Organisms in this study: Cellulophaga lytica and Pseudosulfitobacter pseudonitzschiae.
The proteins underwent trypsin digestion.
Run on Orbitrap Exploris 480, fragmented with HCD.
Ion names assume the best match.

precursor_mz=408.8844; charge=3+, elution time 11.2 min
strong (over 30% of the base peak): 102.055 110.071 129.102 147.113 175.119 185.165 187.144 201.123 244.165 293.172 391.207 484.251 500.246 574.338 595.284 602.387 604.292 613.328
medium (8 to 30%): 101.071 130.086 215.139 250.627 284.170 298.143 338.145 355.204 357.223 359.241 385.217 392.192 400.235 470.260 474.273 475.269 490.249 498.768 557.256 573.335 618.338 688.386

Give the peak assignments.
Q immonium	101.071
E immonium	102.055
H immonium	110.071
y1-H2O	129.102
y1-NH3	130.086
y1	147.113
a2	201.123
b4²⁺	250.627
y2	284.170
y5-NH3²⁺	298.143
internal EAH	338.145
y3	355.204
a3	357.223
b3	385.217
y4	484.251
y8-NH3²⁺	490.249
y8²⁺	498.768
b4	500.246
y5-NH3	595.284
b5	613.328

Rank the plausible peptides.
DIRDIQEAHK
P(correct): 99%

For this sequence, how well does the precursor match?
The mass error is +4.5 ppm, as the calculated m/z is 408.8826.